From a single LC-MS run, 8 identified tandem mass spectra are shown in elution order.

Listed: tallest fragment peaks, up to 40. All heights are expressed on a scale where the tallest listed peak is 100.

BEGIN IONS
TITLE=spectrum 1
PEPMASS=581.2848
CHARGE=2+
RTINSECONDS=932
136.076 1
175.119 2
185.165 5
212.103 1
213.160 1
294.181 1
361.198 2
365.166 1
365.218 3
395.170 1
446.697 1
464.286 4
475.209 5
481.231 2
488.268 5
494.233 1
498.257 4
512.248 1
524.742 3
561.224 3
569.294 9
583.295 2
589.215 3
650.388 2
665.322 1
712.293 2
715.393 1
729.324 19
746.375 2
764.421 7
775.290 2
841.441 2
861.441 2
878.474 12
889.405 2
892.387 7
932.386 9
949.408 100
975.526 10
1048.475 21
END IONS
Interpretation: IVGYC(cam)AHWR, probability 0.99
Chemical formula: C53H76N16O12S
Intensity explained: 74%
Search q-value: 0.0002
Labelled peaks:
ion	m/z
imm Y	136.08
y1	175.12
a2	185.17
b2	213.16
y2	361.20
y5^2+	365.17
y6^2+	446.70
y7^2+	475.21
y3-NH3	481.23
b8^2+	494.23
y3	498.26
y8^2+	524.74
y4	569.29
y5-NH3	712.29
y5	729.32
y6	892.39
y7-NH3	932.39
y7	949.41
y8	1048.48

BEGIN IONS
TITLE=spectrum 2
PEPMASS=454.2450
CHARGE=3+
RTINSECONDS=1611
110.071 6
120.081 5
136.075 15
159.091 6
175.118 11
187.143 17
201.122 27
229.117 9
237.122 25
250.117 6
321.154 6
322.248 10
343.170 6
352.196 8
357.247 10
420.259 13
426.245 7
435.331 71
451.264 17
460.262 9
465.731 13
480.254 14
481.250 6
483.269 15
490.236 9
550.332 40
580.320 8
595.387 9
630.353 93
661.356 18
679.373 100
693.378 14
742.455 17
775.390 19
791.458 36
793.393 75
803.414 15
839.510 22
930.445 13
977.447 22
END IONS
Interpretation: TYAGEPFVHVLK, probability 0.90
Chemical formula: C65H97N15O17
Intensity explained: 28%
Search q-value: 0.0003
Labelled peaks:
ion	m/z
imm H	110.07
imm F	120.08
imm Y	136.08
a2	237.12
y7^2+	420.26
internal PFVH	481.25
internal FVHV	483.27
internal PFVHV	580.32
y5	595.39
y11^2+	630.35
y6	742.46
y7	839.51

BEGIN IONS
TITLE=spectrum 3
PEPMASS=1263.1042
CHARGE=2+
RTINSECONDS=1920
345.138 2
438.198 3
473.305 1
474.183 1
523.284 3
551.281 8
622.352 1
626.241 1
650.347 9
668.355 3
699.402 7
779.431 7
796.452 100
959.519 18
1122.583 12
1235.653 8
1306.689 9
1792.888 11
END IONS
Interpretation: TQDETSATQEQALYYPPENIVK, probability 0.90
Chemical formula: C110H169N27O41
Intensity explained: 96%
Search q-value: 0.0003
Labelled peaks:
ion	m/z
b3	345.14
internal PPEN	438.20
y4	473.31
b4	474.18
internal PPENI	551.28
internal PPENIV	650.35
y6	699.40
y7-NH3	779.43
y7	796.45
y8	959.52
y9	1122.58
y10	1235.65
y11	1306.69
y15	1792.89

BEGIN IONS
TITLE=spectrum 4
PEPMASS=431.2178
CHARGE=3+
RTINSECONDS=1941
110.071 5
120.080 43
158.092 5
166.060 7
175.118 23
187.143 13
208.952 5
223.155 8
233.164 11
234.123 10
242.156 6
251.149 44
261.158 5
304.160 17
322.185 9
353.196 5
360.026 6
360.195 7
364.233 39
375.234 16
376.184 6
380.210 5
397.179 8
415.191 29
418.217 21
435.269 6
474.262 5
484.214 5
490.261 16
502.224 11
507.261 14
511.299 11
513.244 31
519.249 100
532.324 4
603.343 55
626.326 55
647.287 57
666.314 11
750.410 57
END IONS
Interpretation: IHLFDFSQER, probability 0.99
Chemical formula: C59H86N16O17
Intensity explained: 58%
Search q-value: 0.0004
Labelled peaks:
ion	m/z
imm H	110.07
imm F	120.08
y1-NH3	158.09
y1	175.12
a2	223.16
internal LF-CO	233.16
b2	251.15
internal LF	261.16
y2	304.16
b3	364.23
internal LFD	376.18
y3-NH3	415.19
y4-NH3	502.22
b4	511.30
internal HLFD	513.24
y4	519.25
b5	626.33
y5	666.31

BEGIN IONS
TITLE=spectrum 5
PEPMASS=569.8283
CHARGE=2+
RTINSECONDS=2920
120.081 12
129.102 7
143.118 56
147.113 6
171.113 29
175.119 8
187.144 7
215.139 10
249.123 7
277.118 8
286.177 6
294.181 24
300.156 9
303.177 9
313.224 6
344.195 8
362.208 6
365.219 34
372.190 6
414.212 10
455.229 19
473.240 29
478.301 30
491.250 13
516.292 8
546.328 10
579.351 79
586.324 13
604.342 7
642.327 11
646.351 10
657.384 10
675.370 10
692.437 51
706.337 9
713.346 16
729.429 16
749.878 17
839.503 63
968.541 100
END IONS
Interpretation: AVEFITLAFK, probability 0.99
Chemical formula: C56H87N11O14
Intensity explained: 71%
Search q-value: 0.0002
Labelled peaks:
ion	m/z
imm F	120.08
y1-H2O	129.10
a2	143.12
y1	147.11
b2	171.11
internal IT-CO	187.14
internal IT	215.14
internal EF-CO	249.12
internal EF	277.12
internal TLA	286.18
y2	294.18
b3	300.16
internal FIT-H2O	344.20
internal FIT	362.21
y3	365.22
y4	478.30
internal EFIT	491.25
y5	579.35
y6	692.44
y7	839.50
y8	968.54

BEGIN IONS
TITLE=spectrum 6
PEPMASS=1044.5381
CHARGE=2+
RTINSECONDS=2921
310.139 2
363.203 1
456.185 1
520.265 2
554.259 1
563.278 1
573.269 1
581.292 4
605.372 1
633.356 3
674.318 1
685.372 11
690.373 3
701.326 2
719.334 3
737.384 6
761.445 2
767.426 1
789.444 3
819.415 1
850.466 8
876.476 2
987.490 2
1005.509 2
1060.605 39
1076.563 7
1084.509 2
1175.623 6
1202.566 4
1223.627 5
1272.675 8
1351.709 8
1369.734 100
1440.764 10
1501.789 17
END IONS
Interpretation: FSGVEQAPPDPILGVSEAFK, probability 0.90
Chemical formula: C96H146N22O30
Intensity explained: 77%
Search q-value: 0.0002
Labelled peaks:
ion	m/z
internal PPD	310.14
y5-H2O	563.28
y5	581.29
internal PPDPIL	633.36
y13^2+	685.37
b7-H2O	701.33
b7	719.33
y7	737.38
y8	850.47
y10	1060.61
y11	1175.62
y12	1272.68
b13	1351.71
y13	1369.73
y14	1440.76

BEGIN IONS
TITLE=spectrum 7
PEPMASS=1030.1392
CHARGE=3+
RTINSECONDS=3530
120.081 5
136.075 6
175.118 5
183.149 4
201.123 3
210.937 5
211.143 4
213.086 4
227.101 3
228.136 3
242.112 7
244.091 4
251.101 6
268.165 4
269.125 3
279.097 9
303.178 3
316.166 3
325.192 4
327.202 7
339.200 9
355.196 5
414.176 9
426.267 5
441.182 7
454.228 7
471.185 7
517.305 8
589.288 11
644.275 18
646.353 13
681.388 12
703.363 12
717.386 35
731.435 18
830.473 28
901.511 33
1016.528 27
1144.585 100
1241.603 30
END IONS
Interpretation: EFHVMELESNPEC(cam)DNIQDALAELTGAR, probability 0.90
Chemical formula: C129H202N36O48S2
Intensity explained: 61%
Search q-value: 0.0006
Labelled peaks:
ion	m/z
imm F	120.08
y1	175.12
internal PE	227.10
internal NI	228.14
internal QD	244.09
y3	303.18
b3	414.18
y5	517.31
b5	644.28
y6	646.35
y7	717.39
y8	830.47
y9	901.51
y10	1016.53
y11	1144.59

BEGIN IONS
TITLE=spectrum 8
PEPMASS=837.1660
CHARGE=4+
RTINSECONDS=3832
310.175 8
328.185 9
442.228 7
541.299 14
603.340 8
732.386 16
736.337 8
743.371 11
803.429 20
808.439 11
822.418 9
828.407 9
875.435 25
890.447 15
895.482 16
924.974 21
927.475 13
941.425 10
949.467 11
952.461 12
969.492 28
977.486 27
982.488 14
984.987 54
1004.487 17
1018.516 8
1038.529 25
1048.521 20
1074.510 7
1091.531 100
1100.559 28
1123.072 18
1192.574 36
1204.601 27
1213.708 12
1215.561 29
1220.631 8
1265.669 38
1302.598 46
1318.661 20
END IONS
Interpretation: AANLEALAESLAIDYHQSVETAASSAEAAATAAK, probability 0.90
Chemical formula: C142H229N39O54
Intensity explained: 19%
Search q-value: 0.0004
Labelled peaks:
ion	m/z
y7	603.34
y8	732.39
y9	803.43
y10	890.45
b18^2+	949.47
b10-H2O	952.46
y11	977.49
y20^2+	982.49
y12	1048.52
y14	1220.63

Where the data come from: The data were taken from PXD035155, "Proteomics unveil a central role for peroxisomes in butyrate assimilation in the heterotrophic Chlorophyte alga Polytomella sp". Species sampled: Polytomella sp. SAG 198.80. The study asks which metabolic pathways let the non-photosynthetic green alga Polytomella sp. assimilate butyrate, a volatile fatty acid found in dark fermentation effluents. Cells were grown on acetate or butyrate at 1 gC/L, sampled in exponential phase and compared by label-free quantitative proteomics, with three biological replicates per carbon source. The sample: strain: SAG 198.80; material: cells; medium: HBP medium with butyrate (1 gC/L); time: exponential growth phase. Digestion enzyme: trypsin. Instrument used: Q Exactive HF.